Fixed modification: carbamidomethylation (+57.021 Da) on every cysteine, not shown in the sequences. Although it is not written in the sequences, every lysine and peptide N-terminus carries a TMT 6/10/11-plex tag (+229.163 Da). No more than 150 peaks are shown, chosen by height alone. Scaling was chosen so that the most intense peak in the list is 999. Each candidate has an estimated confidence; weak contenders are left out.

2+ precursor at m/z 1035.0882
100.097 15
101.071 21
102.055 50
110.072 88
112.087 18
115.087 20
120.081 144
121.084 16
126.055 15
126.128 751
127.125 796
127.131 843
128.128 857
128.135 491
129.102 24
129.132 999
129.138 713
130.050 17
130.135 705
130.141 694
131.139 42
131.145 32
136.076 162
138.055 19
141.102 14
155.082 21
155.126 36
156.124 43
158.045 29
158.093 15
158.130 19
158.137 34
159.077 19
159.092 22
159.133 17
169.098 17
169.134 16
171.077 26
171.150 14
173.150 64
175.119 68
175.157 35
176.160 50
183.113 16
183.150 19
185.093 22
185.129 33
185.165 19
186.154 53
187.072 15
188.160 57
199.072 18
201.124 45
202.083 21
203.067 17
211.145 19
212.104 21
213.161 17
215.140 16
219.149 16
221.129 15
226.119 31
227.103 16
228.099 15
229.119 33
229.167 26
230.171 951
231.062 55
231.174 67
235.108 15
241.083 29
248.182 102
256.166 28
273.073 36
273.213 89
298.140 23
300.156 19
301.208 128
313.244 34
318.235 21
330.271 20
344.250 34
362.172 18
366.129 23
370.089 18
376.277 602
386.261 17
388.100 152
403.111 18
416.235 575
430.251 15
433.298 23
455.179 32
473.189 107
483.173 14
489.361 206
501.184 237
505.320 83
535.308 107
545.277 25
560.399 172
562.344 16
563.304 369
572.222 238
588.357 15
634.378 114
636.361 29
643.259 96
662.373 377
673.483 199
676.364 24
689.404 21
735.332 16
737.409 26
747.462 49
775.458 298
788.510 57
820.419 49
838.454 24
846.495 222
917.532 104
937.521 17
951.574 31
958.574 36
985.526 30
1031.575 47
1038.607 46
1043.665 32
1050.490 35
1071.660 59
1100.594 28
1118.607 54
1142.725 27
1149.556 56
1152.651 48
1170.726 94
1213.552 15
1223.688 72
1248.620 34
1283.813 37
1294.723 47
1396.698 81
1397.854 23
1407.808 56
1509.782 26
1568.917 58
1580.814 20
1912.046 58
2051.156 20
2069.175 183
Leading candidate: ADFVLAANSYDLAIK
ID confidence: 99%
Modifications: only the fixed ones
Backbone bonds with an ion: 14 of 14
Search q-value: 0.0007
Precursor neutral mass: 2068.162 Da
Order not shown by the fragments: none
Annotation:
y1 376.277
y2 489.361
y3 560.399
y4 673.483
y5 788.510
y6 951.574
y7 1038.607
y8 1152.651
y9 1223.688
y10 1294.723
y11 1407.808
b1 301.208
b2 416.235
b3 563.304
b4 662.373
b5 775.458
b6 846.495
b7 917.532
b8 1031.575
b9 1118.607
b11 1396.698
b12 1509.782
b13 1580.814
b9-H2O 1100.594
a1 273.213
a3 535.308
a4 634.378
a5 747.462
prec 2069.175
internal LA 185.129
internal VL-CO 185.165
internal DL-CO 201.124
internal NS 202.083
internal VL 213.161
internal DL 229.119
internal LAA 256.166
internal DLA 300.156
internal DFV 362.172
internal SYD 366.129
imm. F 120.081
imm. Y 136.076
whole tag 230.171
tag reporter 126.128
tag reporter 127.125
tag reporter 127.131
tag reporter 128.128
tag reporter 128.135
tag reporter 129.132
tag reporter 129.138
tag reporter 130.135
tag reporter 130.141
tag reporter 131.139
tag reporter 131.145
imm. F iso1 121.084
whole tag iso1 231.174

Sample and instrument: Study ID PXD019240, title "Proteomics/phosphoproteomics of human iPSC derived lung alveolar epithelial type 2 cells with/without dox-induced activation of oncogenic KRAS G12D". Taxon: Homo sapiens. Conditions of this sample: strain: iPSC line with NKX2-1 GFP and SFTPC tdTomato reporters; material: iPSC-derived alveolar epithelial type 2 cells; genotype: doxycycline-inducible KRAS G12D in AAVS1; extract: whole proteome; tmt mix: doxycycline vs vehicle. Digest: trypsin. Spectra from Q Exactive HF-X. Fragment m/z values are singly charged equivalents where a charge could be assigned, and as recorded otherwise.